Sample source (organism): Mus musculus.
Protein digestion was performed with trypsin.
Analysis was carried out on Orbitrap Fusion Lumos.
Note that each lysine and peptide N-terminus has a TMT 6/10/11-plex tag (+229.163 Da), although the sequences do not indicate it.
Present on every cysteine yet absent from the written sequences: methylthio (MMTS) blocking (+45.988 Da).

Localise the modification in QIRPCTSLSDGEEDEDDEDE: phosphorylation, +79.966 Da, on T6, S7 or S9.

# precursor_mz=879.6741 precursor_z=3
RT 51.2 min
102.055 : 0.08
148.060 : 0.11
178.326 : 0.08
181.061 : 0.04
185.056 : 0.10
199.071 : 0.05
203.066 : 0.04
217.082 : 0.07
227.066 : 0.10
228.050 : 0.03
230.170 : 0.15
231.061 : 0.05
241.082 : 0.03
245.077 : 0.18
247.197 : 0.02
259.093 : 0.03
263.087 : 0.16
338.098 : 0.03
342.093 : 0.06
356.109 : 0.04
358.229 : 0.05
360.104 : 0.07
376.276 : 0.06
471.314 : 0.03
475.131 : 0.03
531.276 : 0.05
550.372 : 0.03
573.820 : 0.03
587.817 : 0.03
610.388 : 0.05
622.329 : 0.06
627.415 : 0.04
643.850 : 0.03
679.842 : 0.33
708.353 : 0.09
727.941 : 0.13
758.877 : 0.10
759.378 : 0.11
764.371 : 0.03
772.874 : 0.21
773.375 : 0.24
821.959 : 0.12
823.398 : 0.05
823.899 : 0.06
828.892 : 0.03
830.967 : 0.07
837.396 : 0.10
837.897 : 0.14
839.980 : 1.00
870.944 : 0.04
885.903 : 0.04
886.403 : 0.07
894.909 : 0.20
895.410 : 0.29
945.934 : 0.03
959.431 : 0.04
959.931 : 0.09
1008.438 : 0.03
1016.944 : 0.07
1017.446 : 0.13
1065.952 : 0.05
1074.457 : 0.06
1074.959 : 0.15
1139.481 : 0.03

Site: S9. Peptide: QIRPCTSLS(+79.97)DGEEDEDDEDE. The ions b7^2+ at 531.276 and b8^2+ at 587.817 fit S9 and not S7. Ion(s) b7^2+ at 531.276 and b8^2+ at 587.817: match for S9, no match for T6.

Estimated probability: 98%
Annotation: 679.842 b10-H3PO4^2+, 895.410 b14-H3PO4^2+ isotope, 773.375 b12-H3PO4^2+ isotope, 772.874 b12-H3PO4^2+, 894.909 b14-H3PO4^2+, 245.077 y2-H2O, 263.087 y2, 1074.959 b17-H3PO4^2+ isotope, 230.170 intact tag, 837.897 b13-H3PO4^2+ isotope, 1017.446 b16-H3PO4^2+ isotope, 148.060 y1, 837.396 b13-H3PO4^2+, 708.353 b11-H3PO4^2+, 102.055 imm(E), 360.104 internal DED, 1016.944 b16-H3PO4^2+, 1074.457 b17-H3PO4^2+, 622.329 b9-H3PO4^2+, 342.093 internal DED-H2O, 531.276 b7^2+, 610.388 b3-NH3, 358.229 b1, 959.431 b15-H3PO4^2+, 627.415 b3, 471.314 b2, 475.131 internal DEDD, 587.817 b8^2+